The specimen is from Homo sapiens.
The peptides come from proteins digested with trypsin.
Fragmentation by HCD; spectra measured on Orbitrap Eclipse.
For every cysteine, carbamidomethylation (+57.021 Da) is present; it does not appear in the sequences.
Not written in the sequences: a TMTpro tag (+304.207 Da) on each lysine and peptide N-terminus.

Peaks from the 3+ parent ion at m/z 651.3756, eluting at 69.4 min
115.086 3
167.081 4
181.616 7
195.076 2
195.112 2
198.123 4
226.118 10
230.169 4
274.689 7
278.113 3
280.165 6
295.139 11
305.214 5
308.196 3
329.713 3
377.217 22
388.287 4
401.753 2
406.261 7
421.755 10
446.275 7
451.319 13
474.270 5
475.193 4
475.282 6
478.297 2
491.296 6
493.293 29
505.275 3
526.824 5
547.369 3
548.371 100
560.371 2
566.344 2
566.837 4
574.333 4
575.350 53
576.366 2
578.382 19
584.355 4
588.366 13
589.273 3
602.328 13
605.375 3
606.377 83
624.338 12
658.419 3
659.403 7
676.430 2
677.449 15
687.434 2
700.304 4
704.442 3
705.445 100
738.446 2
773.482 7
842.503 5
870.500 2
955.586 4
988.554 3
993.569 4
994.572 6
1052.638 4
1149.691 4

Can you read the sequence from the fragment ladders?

At charge 3+, a precursor m/z of 651.3756 gives a neutral mass of 1951.105 Da.

The y series goes from the C-terminus, and its starting value is water plus a proton (19.018):
y1 451.319: +432.301 = K(+304.21)
y2 548.371: +97.052 = P
y3 676.430: +128.059 = Q
y4 773.482: +97.052 = P
From the end of the y ladder to the whole peptide (MH+): 1178.63 = residues left unassigned

b ladder (N-terminus first), start = proton (1.007):
b1 406.261: +405.254 = T with the terminal +304.21
b2 493.293: +87.032 = S
b3 606.377: +113.084 = L/I
b4 705.445: +99.068 = V

From b 705.445, y 773.482 and the neutral mass: 474.19 = residues left unassigned

These steps get as far as TSLV(474.19 Da)PQPK, leaving the gaps open. Mass does not tell L from I, so L stands for either.

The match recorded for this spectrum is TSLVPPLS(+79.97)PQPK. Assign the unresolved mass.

474.19 Da is PPLS(+79.97), whose residues add up to 474.188.
Its calculated mass is 1951.104 Da, and the precursor gives 1951.105.

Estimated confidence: secure
Fragment assignments: {"195.112": "PP internal", "198.123": "PQ-CO internal", "226.118": "PQ internal", "274.689": "y(2)++", "305.214": "whole tag", "308.196": "PPL internal", "406.261": "b(1)", "421.755": "y(5)-H3PO4++", "451.319": "y(1)", "475.193": "PPLS(+79.97) internal", "475.282": "b(2)-H2O", "478.297": "y(6)-H3PO4++", "493.293": "b(2)", "526.824": "y(7)-H3PO4++", "548.371": "y(2)", "575.350": "y(8)-H3PO4++", "578.382": "a(3)", "588.366": "b(3)-H2O", "606.377": "b(3)", "624.338": "y(8)++", "658.419": "y(3)-H2O", "659.403": "y(3)-NH3", "676.430": "y(3)", "677.449": "a(4)", "687.434": "b(4)-H2O", "700.304": "PPLS(+79.97)PQ internal", "705.445": "b(4)", "773.482": "y(4)", "842.503": "y(5)-H3PO4", "955.586": "y(6)-H3PO4", "1052.638": "y(7)-H3PO4", "1149.691": "y(8)-H3PO4"}